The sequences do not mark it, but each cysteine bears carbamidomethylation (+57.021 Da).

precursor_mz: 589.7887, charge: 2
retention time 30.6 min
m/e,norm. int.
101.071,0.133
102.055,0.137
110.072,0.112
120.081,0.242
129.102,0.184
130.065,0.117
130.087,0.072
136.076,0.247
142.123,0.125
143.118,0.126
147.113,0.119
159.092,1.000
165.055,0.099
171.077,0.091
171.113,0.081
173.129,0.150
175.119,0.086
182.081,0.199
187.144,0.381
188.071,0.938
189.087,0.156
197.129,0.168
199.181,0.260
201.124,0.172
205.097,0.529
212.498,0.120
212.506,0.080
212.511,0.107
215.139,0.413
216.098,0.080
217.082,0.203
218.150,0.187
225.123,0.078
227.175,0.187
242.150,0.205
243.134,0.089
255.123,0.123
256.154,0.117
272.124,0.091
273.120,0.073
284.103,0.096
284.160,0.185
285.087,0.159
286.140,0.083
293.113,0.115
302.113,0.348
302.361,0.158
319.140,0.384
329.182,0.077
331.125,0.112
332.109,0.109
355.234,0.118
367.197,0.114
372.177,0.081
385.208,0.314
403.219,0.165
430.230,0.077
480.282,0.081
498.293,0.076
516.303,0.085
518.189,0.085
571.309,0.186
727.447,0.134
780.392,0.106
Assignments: y1 +W 205.097; y2 +N 319.140; b2 +IT 215.139; b4 +ST 403.219; b5 +L 516.303; y2-NH3 302.113; y4-NH3 518.189; b2-H2O 197.129; b3-H2O 284.160; b4-H2O 385.208; b5-H2O 498.293; a2 187.144; int LQS 329.182; int SEN 331.125; int STLQ 430.230; imm Q 101.071; imm E 102.055; imm W 159.092
Rank 1: ITSTLQSENW - confident, 99%
PTMs: none
Monoisotopic mass: 1177.5615 Da
Precursor mass error: +1.1 ppm
Cleavages seen: 5 of 9
Neutral mass: 1177.563 Da
Residues whose order the peaks leave open: I1-T2, S3-T4, Q6-E8

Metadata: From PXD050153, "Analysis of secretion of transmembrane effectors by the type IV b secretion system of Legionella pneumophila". Species sampled: Legionella pneumophila. Cleavage enzyme: trypsin. Measured on Q Exactive (HCD).